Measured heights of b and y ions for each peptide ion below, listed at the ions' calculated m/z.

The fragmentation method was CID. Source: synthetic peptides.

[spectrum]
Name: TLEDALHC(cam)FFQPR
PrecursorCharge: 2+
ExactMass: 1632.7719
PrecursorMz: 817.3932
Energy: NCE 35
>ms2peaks
272.172=16% <y2+>
344.182=5% <b3+>
400.230=16% <y3+>
459.209=6% <b4+>
496.232=26% <y7++>
530.246=12% <b5+>
544.247=2% <b9++>
547.299=25% <y4+>
552.774=4% <y8++>
588.293=18% <y9++>
643.330=14% <b6+>
645.806=26% <y10++>
681.811=4% <b11++>
694.367=34% <y5+>
710.327=48% <y11++>
730.337=6% <b12++>
766.869=9% <y12++>
780.389=41% <b7+>
854.398=73% <y6+>
940.419=13% <b8+>
991.457=100% <y7+>
1087.488=10% <b9+>
1104.541=23% <y8+>
1175.578=11% <y9+>
1234.556=18% <b10+>
1290.605=5% <y10+>
1362.615=28% <b11+>
1419.647=8% <y11+>
1459.667=3% <b12+>
1532.731=1% <y12+>

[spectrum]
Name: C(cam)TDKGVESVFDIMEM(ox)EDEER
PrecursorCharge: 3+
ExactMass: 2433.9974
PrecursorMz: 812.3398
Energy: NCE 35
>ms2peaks
253.107=1% <b4++>
262.086=18% <b2+>
304.162=15% <y2+>
331.152=7% <b6++>
339.140=5% <y5++>
377.113=7% <b3+>
412.658=2% <y6++>
433.204=23% <y3+>
439.190=7% <b8++>
477.179=6% <y7++>
488.724=14% <b9++>
505.208=8% <b4+>
542.700=18% <y8++>
548.231=60% <y4+>
562.229=30% <b5+>
562.258=30% <b10++>
599.242=33% <y9++>
619.772=74% <b11++>
656.755=15% <y10++>
661.297=26% <b6+>
676.314=50% <b12++>
677.274=69% <y5+>
730.289=39% <y11++>
779.824=25% <y12++>
790.340=100% <b7+>
806.355=6% <b14++>
823.340=7% <y13++>
824.309=26% <y6+>
877.372=26% <b8+>
879.873=26% <b15++>
887.861=12% <y14++>
937.395=49% <y15++>
944.394=44% <b16++>
953.352=43% <y7+>
976.440=36% <b9+>
1001.908=31% <b17++>
1029.953=29% <y17++>
1066.429=49% <b18++>
1084.392=63% <y8+>
1087.467=40% <y18++>
1123.509=26% <b10+>
1130.950=56% <b19++>
1197.476=6% <y9+>
1238.536=26% <b11+>
1312.503=17% <y10+>
1351.620=17% <b12+>
1459.572=7% <y11+>
1482.660=3% <b13+>
1558.640=1% <y12+>
1611.703=1% <b14+>

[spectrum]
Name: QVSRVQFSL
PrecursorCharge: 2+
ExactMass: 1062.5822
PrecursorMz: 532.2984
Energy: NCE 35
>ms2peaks
219.134=62% <y2+>
228.134=15% <b2+>
236.137=2% <b4++>
285.672=1% <b5++>
315.166=2% <b3+>
349.701=3% <b6++>
366.202=84% <y3+>
375.219=1% <y6++>
418.735=4% <y7++>
423.235=31% <b7++>
466.751=100% <b8++>
468.269=4% <y8++>
471.267=8% <b4+>
494.261=33% <y4+>
570.336=18% <b5+>
593.329=10% <y5+>
698.394=59% <b6+>
749.430=4% <y6+>
836.462=59% <y7+>
845.463=43% <b7+>
932.495=3% <b8+>
935.531=1% <y8+>